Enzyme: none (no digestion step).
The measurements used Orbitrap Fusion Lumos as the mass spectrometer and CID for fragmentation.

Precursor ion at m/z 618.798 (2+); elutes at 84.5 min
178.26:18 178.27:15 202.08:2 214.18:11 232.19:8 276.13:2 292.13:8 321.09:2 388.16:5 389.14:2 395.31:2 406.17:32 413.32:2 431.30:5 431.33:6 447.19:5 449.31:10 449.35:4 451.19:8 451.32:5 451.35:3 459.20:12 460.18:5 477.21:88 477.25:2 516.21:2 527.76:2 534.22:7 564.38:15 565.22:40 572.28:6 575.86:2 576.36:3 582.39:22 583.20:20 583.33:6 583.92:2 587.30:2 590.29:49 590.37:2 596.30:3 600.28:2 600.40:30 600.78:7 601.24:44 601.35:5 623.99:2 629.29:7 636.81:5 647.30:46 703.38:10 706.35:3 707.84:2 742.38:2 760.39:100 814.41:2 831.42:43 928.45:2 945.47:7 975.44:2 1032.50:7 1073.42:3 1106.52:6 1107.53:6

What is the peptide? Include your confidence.
EEFQILANSW 99%

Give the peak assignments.
202.08: int(NS), 276.13: int(FQ), 292.13: y2, 388.16: y3-H2O, 389.14: y3-NH3, 406.17: y3, 459.20: y4-H2O, 460.18: y4-NH3, 477.21: y4, 516.21: b4-H2O, 534.22: b4, 572.28: y5-H2O, 590.29: y5, 629.29: b5-H2O, 647.30: b5, 703.38: y6, 742.38: b6-H2O, 760.39: b6, 831.42: b7, 945.47: b8, 1032.50: b9

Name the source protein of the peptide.
Dolichyl-diphosphooligosaccharide--protein glycosyltransferase subunit MAGT1 (MAGT1, Q9H0U3), residues 95 to 104.

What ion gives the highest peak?
m/z 760.39 corresponds to b6, i.e. the first 6 residues (EEFQIL), charge 1+.

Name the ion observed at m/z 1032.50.
The signal at m/z 1032.50 is annotated b9: the first 9 residues (EEFQILANS), charge 1+.